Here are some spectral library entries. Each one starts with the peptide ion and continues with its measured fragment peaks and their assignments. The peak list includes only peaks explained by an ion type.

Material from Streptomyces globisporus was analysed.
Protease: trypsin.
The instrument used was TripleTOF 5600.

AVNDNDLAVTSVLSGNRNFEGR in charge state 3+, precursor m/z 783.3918
72.083=0.16 (V immonium)
143.119=1.00 (a2+)
171.114=0.42 (b2+)
232.145=0.24 (y2+)
343.166=0.05 (y3-H2O+)
400.182=0.08 (b4+)
414.198=0.08 (internal-NDLA)
459.146=0.14 (internal-NDND)
508.259=0.11 (y4+)
612.222=0.08 (b6-NH3+)
629.261=0.05 (b6+)
668.335=0.08 (y12++)
718.866=0.40 (y13++)
768.397=0.54 (y14++)
794.919=0.06 (y15-H2O++)
803.913=0.55 (y15++)
860.458=0.27 (y16++)
908.980=0.07 (y17-H2O++)
917.969=0.39 (y17++)
974.988=0.31 (y18++)
1019.474=0.08 (y9-NH3+)
1032.507=0.16 (y19++)
1081.019=0.16 (y20-NH3++)
1089.528=0.67 (y20++)
1132.558=0.14 (y10-NH3+)
1419.688=0.05 (y13-NH3+)
1535.823=0.08 (y14+)
1930.956=0.08 (y18-H2O+)
2160.059=0.30 (y20-H2O+)
Confidence: very strong